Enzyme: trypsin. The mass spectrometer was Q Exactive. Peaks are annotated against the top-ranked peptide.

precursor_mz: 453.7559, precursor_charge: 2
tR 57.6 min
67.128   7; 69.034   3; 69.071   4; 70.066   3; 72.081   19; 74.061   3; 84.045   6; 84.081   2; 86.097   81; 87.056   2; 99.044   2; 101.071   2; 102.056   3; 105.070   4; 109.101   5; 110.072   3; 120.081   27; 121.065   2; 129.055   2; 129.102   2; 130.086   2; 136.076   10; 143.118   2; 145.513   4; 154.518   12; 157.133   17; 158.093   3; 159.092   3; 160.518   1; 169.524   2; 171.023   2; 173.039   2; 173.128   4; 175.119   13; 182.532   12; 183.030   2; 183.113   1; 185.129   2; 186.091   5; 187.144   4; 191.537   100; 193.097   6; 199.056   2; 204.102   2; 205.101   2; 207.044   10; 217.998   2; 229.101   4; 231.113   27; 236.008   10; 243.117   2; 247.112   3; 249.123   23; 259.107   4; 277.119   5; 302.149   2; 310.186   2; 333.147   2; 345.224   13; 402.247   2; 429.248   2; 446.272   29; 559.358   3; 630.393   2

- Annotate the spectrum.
  y1	175.119
y3	345.224
y4	446.272
y5	559.358
y6	630.393
b2	277.119
y1-NH3	158.093
y4-NH3	429.248
b2-H2O	259.107
a1	102.056
a2	249.123
immonium T	74.061
immonium E-H2O	84.045
immonium L/I	86.097
immonium F	120.081

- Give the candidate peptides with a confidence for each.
  EFAITGLR (99%)

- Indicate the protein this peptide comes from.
  CDP-diacylglycerol--glycerol-3-phosphate 3-phosphatidyltransferase (pgsA, A0A0B6A9T6), residues 112 to 119.

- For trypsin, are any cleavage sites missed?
  Missed cleavages: none.